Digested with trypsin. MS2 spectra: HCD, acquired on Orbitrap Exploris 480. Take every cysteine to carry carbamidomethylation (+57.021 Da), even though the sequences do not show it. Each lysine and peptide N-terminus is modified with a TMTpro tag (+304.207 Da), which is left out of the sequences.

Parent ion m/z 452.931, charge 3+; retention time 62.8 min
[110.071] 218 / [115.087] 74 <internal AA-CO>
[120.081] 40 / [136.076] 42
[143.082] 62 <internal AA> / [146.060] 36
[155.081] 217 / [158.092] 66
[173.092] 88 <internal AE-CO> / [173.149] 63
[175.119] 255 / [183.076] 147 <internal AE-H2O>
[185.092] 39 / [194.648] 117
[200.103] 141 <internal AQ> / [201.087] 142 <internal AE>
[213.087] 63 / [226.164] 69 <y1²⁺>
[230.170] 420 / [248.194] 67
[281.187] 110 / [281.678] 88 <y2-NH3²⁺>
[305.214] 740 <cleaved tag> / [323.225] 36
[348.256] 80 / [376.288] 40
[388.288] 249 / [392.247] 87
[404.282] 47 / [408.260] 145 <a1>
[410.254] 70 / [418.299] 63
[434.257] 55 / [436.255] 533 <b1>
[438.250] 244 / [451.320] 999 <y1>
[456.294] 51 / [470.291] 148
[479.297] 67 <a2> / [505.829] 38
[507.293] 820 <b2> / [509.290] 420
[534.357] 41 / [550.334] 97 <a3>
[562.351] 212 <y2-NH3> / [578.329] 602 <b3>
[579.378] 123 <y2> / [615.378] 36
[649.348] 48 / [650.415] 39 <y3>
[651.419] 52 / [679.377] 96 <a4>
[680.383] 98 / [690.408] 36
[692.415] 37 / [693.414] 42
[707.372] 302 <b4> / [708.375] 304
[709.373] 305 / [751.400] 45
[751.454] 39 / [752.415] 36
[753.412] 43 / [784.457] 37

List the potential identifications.
MAAEAQK
Estimated probability: 99%
Other candidates: none close